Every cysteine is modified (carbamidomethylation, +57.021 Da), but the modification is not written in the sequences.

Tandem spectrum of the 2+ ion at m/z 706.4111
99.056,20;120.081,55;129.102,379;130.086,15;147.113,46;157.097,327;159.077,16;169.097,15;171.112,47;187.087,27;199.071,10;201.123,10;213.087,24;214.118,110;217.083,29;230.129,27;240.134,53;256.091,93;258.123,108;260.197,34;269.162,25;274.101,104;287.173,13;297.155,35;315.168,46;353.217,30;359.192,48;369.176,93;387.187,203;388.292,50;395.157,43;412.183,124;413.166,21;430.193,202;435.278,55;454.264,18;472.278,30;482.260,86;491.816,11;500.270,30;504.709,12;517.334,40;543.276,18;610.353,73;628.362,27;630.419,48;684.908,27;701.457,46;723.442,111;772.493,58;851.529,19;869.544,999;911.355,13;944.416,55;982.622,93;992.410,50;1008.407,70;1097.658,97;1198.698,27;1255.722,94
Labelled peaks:
  147.113 y1 +K
  260.197 y2 +L
  388.292 y3 +K
  517.334 y4 +E
  630.419 y5 +L
  701.457 y6 +A
  772.493 y7 +A
  869.544 y8 +P
  435.278 y8++
  982.622 y9 +L
  491.816 y9++
  1097.658 y10 +D
  1198.698 y11 +T
  1255.722 y12 +G
  628.362 y12++
  157.097 b1 +[Carbamyl]-L
  214.118 b2 +G
  315.168 b3 +T
  430.193 b4 +D
  543.276 b5 +L
  130.086 y1-NH3
  851.529 y8-H2O
  297.155 b3-H2O
  412.183 b4-H2O
  129.102 a1
  287.173 a3
  159.077 int(GT)
  169.097 int(PA)
  199.071 int(TD-H2O)
  217.083 int(TD)
  240.134 int(PAA)
  256.091 int(GTD-H2O)
  274.101 int(GTD)
  353.217 int(LPAA)
  387.187 int(GTDL)
  482.260 int(PAALE)
  610.353 int(PAALEK)
Top hit: [Carbamyl]-LGTDLPAALEKLK
Reliability: high, 85%
Close rivals: another sequence or form - very low, 15%
Theoretical neutral mass: 1410.8082 Da; Mass error: -0.4 ppm; Bonds covered: 12 of 12; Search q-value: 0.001; Taxon: Nitrososphaera viennensis; Observed mass: 1410.808 Da; Order not fixed by the main ion series: none

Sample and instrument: The biological source of the sample is Nitrososphaera viennensis EN76. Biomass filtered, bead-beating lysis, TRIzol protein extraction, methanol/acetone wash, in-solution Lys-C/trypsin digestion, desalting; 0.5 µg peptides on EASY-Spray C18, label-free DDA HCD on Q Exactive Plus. Experimental condition: strain: EN76; material: cells; treatment: copper limitation (TETA chelator); time: 13 days; extract: TRIzol protein extract. The digestion used trypsin. Note that the instrument was Q Exactive Plus. Where isotope peaks gave a fragment's charge, it was converted to its singly charged m/z.